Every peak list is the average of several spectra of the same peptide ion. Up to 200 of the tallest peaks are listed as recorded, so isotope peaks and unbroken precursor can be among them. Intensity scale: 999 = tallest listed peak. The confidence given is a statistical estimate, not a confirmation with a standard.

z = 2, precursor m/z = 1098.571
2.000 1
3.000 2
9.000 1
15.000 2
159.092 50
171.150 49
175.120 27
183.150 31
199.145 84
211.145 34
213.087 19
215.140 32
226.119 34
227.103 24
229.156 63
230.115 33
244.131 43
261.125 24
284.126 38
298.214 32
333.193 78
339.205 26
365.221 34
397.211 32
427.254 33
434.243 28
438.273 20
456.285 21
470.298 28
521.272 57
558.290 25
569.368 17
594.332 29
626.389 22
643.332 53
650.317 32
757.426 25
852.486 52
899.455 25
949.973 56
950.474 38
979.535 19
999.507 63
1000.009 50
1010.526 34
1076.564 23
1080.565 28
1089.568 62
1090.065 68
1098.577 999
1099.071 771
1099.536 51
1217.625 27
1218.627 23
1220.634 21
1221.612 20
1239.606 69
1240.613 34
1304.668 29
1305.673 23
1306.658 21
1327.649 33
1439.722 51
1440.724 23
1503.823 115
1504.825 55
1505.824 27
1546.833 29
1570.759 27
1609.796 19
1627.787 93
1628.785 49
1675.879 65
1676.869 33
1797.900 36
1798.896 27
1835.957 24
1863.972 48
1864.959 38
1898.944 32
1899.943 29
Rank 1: VVVTGLGMLSPVGNTVESTWK plus a sodium ion in place of a proton (+21.982 Da), site not determined
Certainty: 0.99
Protein match: 3-oxoacyl-[acyl-carrier-protein] synthase 2 (fabF, P0AAI5); Residues: 6-26
Peak assignments:
mz,ion
333.193,y2+ +WK
434.243,y3+ +T
521.272,y4+ +S
1239.606,y11+
1439.722,y13+ +LS
1570.759,y14+ +M
1627.787,y15+ +G
1797.900,y17+ +GL
899.455,y17++
1898.944,y18+ +T
949.973,y18++
999.507,y19++ +V
199.145,b2+ +VV
298.214,b3+ +V
456.285,b5+ +TG
569.368,b6+ +L
626.389,b7+ +G
757.426,b8+ +M
1675.879,b17+
1863.972,b19+ +ST
438.273,b5-H2O+
171.150,a2+
1835.957,a19+
1089.568,parent-H2O++
1098.577,parent++
159.092,imm W
950.474,y18++ M+1
1000.009,y19++ M+1
1090.065,parent-H2O++ M+1
1099.071,parent++ M+1
1240.613,y11+ M+1
1440.724,y13+ M+1
1628.785,y15+ M+1
1676.869,b17+ M+1
1798.896,y17+ M+1
1864.959,b19+ M+1
1899.943,y18+ M+1

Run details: The sample was taken from Escherichia coli. The method of fragmentation was HCD.